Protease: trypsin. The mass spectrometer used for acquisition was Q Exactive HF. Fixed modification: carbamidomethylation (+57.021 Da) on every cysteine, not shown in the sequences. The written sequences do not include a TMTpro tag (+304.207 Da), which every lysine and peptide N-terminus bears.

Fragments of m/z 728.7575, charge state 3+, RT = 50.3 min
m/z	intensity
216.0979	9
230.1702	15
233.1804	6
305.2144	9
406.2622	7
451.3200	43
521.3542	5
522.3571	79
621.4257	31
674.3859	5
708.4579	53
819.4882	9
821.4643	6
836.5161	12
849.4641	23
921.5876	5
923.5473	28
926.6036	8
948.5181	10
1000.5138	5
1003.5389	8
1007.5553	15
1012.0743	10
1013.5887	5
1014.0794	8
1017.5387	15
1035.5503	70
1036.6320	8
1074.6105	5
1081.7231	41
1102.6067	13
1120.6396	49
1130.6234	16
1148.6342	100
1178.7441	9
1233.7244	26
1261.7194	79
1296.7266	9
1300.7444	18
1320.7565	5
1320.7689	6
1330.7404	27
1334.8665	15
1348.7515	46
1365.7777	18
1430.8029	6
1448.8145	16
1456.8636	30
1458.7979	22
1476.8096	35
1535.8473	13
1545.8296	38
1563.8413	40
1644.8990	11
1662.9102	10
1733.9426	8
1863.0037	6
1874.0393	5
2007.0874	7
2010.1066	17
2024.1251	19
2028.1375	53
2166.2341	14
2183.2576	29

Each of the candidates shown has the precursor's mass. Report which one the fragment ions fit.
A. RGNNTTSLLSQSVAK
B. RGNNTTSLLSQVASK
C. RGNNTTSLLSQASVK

Choose A, RGNNTTSLLSQSVAK.

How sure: 99%
Matched peaks: 216.0979 int NT; 305.2144 tag ion; 451.3200 y1; 522.3571 y2; 621.4257 y3; 708.4579 y4; 819.4882 y5-NH3; 836.5161 y5; 923.5473 y6; 948.5181 b6; 1007.5553 a7; 1017.5387 b7-H2O; 1035.5503 b7; 1036.6320 y7; 1120.6396 a8; 1130.6234 b8-H2O; 1148.6342 b8; 1233.7244 a9; 1261.7194 b9; 1320.7565 a10; 1320.7689 y10-NH3; 1330.7404 b10-H2O; 1348.7515 b10; 1448.8145 a11; 1458.7979 b11-H2O; 1476.8096 b11; 1535.8473 y12-NH3; 1545.8296 b12-H2O; 1563.8413 b12; 1644.8990 b13-H2O; 1662.9102 b13; 1733.9426 b14